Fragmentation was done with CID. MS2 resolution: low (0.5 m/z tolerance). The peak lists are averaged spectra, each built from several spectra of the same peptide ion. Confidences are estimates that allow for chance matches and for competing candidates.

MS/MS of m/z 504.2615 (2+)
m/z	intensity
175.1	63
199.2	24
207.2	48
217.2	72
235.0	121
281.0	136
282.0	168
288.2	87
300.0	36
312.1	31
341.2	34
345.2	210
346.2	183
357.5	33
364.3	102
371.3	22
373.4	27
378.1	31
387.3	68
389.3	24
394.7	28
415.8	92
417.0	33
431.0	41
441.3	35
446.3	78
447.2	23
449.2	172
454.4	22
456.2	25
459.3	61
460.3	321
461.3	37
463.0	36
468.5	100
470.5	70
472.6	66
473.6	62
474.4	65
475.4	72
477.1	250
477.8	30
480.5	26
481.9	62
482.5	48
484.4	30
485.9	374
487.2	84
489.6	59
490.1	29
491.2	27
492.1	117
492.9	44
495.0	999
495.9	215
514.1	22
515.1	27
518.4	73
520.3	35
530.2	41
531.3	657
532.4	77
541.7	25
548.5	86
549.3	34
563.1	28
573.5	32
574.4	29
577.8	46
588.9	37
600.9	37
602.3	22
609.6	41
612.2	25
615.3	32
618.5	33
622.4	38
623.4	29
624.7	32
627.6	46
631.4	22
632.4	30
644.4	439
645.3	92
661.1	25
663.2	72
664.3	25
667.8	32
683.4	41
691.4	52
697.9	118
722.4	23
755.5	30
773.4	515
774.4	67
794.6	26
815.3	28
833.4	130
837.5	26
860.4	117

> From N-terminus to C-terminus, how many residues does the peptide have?
9 residues.

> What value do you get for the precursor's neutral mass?
1006.508 Da [(m/z − 1.00728) × 2].

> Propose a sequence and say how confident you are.
FSEIADGIR, probability 99%

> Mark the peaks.
175.1 is y1+, 207.2 is a2+, 235.0 is b2+, 288.2 is y2+, 345.2 is y3+, 364.3 is b3+, 449.2 is a4+, 459.3 is b4-H2O+, 460.3 is y4+, 461.3 is y4+ isotope, 477.1 is b4+, 495.0 is parent-H2O++, 531.3 is y5+, 532.4 is y5+ isotope, 644.4 is y6+, 663.2 is b6+, 664.3 is b6+ isotope, 773.4 is y7+, 774.4 is y7+ isotope, 833.4 is b8+, 860.4 is y8+

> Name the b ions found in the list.
b2, b3, b4, b6 and b8.

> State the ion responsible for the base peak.
Ion parent-H2O++ is the peak at m/z 495.0: the whole peptide after loss of water.

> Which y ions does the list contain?
y1, y2, y3, y4, y5, y6, y7 and y8.

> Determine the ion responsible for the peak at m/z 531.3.
The peak at m/z 531.3 belongs to y5+, i.e. the last 5 residues (ADGIR), charge 1+.